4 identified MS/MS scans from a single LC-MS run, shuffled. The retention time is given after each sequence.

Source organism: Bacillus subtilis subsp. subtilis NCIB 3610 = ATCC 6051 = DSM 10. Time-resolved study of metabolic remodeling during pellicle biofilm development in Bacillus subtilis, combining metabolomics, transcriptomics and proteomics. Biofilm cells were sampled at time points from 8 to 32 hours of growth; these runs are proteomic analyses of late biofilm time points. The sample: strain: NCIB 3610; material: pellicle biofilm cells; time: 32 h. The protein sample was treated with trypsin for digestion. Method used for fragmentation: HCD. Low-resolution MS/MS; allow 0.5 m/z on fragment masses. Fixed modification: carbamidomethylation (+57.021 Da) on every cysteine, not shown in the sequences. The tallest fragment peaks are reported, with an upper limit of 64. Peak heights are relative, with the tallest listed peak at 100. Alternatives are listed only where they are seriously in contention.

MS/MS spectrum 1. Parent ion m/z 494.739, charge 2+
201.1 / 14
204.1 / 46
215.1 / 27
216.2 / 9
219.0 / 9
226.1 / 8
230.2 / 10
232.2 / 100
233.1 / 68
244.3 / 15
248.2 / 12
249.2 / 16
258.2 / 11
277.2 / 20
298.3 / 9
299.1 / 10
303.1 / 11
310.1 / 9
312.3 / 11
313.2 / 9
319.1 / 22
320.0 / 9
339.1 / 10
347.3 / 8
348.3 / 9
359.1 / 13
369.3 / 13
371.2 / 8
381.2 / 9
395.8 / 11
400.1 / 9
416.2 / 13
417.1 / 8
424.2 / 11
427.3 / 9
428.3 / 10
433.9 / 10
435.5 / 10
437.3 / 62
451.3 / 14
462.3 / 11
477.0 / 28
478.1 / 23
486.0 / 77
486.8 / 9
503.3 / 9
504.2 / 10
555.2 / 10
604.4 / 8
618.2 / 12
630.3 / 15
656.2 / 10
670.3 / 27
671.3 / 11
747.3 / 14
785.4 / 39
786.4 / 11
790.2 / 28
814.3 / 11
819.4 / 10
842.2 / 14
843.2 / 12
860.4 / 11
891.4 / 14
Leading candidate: DSRPVDDGK
Estimated probability: 99%
Peaks accounted for: 204.1 [y2], 319.1 [y3], 359.1 [b3], 416.2 [y4-H2O], 437.3 [y8++], 486.0 [p-H2O++], 555.2 [b5], 630.3 [y6], 670.3 [b6], 671.3 [b6 iso1], 785.4 [b7], 786.4 [y7]
RT (min): 18.6

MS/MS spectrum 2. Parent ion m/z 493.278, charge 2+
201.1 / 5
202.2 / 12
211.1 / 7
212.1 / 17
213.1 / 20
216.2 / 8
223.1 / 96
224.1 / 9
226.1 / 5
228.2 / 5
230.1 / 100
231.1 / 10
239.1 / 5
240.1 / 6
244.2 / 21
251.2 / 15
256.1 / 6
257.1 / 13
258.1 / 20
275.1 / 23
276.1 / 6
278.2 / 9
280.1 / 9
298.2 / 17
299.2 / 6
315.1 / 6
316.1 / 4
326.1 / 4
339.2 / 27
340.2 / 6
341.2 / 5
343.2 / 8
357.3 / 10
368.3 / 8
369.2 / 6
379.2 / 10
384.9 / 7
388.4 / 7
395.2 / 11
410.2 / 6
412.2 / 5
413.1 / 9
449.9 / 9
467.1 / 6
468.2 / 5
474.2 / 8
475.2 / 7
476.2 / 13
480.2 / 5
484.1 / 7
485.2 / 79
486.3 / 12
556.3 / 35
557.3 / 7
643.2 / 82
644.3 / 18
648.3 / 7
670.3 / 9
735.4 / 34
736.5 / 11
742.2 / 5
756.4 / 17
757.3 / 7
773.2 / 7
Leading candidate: IHSFGSLPK
Estimated probability: 95%
Peaks accounted for: 223.1 [a2], 244.2 [y2], 251.2 [b2], 339.2 [y3-H2O], 357.3 [y3], 368.3 [y7++], 485.2 [b4], 486.3 [b4 iso1], 648.3 [y6], 735.4 [y7], 736.5 [y7 iso1]
RT (min): 24.4

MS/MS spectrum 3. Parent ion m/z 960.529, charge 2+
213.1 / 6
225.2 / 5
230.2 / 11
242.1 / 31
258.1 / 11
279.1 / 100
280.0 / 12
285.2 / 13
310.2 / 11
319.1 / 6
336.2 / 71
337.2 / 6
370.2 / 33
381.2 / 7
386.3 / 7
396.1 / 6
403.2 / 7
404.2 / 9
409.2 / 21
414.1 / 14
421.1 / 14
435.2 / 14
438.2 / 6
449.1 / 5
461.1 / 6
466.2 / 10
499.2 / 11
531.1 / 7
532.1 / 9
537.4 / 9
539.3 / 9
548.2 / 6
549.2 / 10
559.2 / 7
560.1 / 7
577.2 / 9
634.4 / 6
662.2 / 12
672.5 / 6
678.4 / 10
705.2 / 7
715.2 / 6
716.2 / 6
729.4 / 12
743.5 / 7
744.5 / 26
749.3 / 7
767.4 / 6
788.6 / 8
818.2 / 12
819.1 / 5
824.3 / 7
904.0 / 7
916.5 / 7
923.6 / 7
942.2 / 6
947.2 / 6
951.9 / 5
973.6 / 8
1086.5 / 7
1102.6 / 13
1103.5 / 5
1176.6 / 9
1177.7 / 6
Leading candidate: IKQEYGVETKPVIVGPY
Estimated probability: 99%
Peaks accounted for: 225.2 [b2-NH3], 242.1 [b2], 279.1 [y2], 336.2 [y3], 370.2 [b3], 435.2 [y4], 499.2 [b4], 548.2 [y5], 634.4 [a5], 662.2 [b5], 744.5 [y7], 818.2 [b7], 819.1 [b7 iso1], 904.0 [y16++], 973.6 [y9], 1102.6 [y10], 1103.5 [y10 iso1], 1176.6 [b10], 1177.7 [b10 iso1]
RT (min): 38.6

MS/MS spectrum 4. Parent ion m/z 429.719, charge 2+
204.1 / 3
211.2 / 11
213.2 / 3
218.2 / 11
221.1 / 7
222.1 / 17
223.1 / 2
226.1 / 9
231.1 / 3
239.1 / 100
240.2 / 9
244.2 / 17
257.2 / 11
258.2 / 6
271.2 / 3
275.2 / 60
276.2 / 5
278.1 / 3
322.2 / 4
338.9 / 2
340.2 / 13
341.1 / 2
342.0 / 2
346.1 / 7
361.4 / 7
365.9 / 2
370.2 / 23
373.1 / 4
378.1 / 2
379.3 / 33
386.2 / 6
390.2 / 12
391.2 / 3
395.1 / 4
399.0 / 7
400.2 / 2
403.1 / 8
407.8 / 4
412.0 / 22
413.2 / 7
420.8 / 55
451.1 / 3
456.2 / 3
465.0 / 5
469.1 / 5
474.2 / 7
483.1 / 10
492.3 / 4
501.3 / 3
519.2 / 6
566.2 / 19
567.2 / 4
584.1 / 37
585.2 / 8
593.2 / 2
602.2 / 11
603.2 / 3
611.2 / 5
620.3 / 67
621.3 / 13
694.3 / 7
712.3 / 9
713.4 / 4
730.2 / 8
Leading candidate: THTEDKK
Estimated probability: 99%
Peaks accounted for: 211.2 [a2], 221.1 [b2-H2O], 222.1 [b2-NH3], 239.1 [b2], 257.2 [y2-H2O], 275.2 [y2], 322.2 [b3-H2O], 340.2 [b3], 370.2 [y6-H2O++], 379.3 [y6++], 390.2 [y3], 391.2 [y3 iso1], 420.8 [p-H2O++], 469.1 [b4], 501.3 [y4-H2O], 566.2 [b5-H2O], 567.2 [b5-H2O iso1], 584.1 [b5], 585.2 [b5 iso1], 602.2 [y5-H2O], 620.3 [y5], 621.3 [y5 iso1], 694.3 [b6-H2O], 712.3 [b6], 713.4 [b6 iso1]
RT (min): 14.8